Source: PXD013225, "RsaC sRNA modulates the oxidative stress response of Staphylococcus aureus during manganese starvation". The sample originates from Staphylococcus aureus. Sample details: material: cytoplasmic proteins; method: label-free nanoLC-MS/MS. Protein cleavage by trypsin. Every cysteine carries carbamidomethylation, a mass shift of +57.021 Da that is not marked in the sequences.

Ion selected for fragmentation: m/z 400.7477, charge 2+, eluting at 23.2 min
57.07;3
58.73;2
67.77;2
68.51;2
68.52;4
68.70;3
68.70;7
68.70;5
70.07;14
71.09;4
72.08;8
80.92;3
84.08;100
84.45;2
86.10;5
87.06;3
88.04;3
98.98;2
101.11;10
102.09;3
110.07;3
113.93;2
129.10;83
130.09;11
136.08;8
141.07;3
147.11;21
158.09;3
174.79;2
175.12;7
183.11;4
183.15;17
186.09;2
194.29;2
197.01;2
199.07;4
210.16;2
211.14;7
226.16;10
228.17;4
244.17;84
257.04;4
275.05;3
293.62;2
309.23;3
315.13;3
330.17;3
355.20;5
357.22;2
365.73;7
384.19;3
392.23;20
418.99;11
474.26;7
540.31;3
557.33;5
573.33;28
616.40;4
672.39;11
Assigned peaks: 147.11 y1 +K | 244.17 y2 +P | 474.26 y4 +TE | 573.33 y5 +V | 672.39 y6 +V | 228.17 b2 +KV | 557.33 b5 +VTE | 129.10 y1-H2O | 130.09 y1-NH3 | 226.16 y2-H2O | 355.20 y3-H2O | 210.16 b2-H2O | 211.14 b2-NH3 | 309.23 b3-H2O | 540.31 b5-NH3 | 101.11 a1 | 392.23 precursor-NH3 2+ | 330.17 internal VTE | 70.07 immonium P | 72.08 immonium V | 84.08 immonium K-NH3
Best match: KVVTEPK, 99%
Mods: none; Formula: C36H65N9O11; Monoisotopic mass: 799.4804 Da; Mass error: +0.6 ppm; Matched intensity: 74%